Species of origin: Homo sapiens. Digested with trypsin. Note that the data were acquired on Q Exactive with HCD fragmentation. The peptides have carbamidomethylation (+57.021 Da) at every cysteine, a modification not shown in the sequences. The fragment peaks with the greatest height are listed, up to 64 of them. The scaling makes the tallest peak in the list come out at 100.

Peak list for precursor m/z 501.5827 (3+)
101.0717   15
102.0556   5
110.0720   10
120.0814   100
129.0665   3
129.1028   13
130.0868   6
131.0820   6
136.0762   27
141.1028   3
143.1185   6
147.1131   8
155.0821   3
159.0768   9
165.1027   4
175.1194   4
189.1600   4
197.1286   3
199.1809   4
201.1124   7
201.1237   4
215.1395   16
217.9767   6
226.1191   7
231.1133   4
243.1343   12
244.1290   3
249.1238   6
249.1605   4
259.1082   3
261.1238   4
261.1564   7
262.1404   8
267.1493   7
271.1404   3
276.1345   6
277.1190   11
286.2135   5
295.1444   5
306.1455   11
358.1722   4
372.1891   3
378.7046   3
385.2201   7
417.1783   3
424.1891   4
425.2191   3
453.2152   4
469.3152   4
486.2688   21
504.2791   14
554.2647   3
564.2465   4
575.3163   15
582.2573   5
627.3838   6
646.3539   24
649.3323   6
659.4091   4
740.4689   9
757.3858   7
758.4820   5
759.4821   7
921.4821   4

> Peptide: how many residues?
12 amino acid residues.

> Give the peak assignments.
147.1131 (y1), 262.1404 (y2), 504.2791 (y3), 575.3163 (y4), 646.3539 (y5), 921.4821 (y7), 159.0768 (b2), 306.1455 (b3), 453.2152 (b4), 582.2573 (b5), 129.1028 (y1-H2O), 130.0868 (y1-NH3), 244.1290 (y2-H2O), 486.2688 (y3-H2O), 757.3858 (y6-NH3), 378.7046 (y6-H2O^2), 564.2465 (b5-H2O), 131.0820 (a2), 425.2191 (a4), 554.2647 (a5), 249.1238 (int(FE-CO)), 259.1082 (int(FE-H2O)), 267.1493 (int(FF-CO)), 271.1404 (int(QAA)), 276.1345 (int(FQ)), 277.1190 (int(FE)), 295.1444 (int(FF)), 358.1722 (int(K[GG]D)), 385.2201 (int(AAK[GG])), 424.1891 (int(FFE)), 101.0717 (Imm-Q), 102.0556 (Imm-E), 120.0814 (Imm-F)

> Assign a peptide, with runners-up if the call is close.
  TGFFEFQAAK[GG]DK | secure, 99%